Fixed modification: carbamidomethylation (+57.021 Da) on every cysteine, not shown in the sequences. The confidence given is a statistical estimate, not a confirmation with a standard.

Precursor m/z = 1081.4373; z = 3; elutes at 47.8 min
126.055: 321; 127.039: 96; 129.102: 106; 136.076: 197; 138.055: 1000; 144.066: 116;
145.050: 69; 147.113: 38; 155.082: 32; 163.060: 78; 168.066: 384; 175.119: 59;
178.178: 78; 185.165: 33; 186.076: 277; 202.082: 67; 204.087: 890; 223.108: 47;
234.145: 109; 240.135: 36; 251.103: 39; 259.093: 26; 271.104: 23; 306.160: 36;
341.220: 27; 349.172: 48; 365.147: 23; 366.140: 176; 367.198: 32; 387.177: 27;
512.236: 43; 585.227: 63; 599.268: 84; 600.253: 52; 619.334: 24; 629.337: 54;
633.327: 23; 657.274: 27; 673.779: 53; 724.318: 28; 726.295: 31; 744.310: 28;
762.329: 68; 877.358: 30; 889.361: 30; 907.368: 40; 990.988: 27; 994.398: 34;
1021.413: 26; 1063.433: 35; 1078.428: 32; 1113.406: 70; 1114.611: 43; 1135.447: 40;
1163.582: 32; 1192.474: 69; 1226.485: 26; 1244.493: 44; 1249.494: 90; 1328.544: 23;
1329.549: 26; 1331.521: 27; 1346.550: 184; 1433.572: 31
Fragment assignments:
| m/z | ion |
|---|---|
| 147.113 | y_1+ |
| 234.145 | y_2+ |
| 349.172 | y_3+ |
| 512.236 | y_4+ |
| 599.268 | y_5+ |
| 762.329 | y_6+ |
| 877.358 | y_7+ |
| 1021.413 | y_9+ |
| 1078.428 | y_10+ |
| 1135.447 | y_11+ |
| 1192.474 | y_12+ |
| 1249.494 | y_13+ |
| 1346.550 | y_14+ |
| 673.779 | y_14++ |
| 1433.572 | y_15+ |
| 600.253 | b_6+ |
| 657.274 | b_7+ |
| 744.310 | b_8+ |
| 907.368 | b_9+ |
| 994.398 | b_10+ |
| 1244.493 | b_12+ |
| 1331.521 | b_13+ |
| 129.102 | y_1-H2O+ |
| 1328.544 | y_14-H2O+ |
| 726.295 | b_8-H2O+ |
| 889.361 | b_9-H2O+ |
| 1063.433 | b_11-H2O+ |
| 1226.485 | b_12-H2O+ |
| 202.082 | internal GGS |
| 365.147 | internal YSN |
| 136.076 | immonium Y |
| 1329.549 | y_14-H2O+ isotope |
Peptide call: GYGHGQGSYSSYSNSYNSPGGGGGSDYSYDSK
Probability correct: 0.99
Close rivals: none
Theoretical neutral mass: 3241.2769 Da
Matched intensity: 29%
Bond coverage: 21 of 31
Order taken from the database: G1-Q6, S11-Y12, N14-N17, G24-S25

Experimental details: Sample details: organism: Mus musculus; material: brain; treatment: sialidase. Peptides were generated by digestion with trypsin. MS/MS on Orbitrap Fusion Lumos, fragmentation by HCD.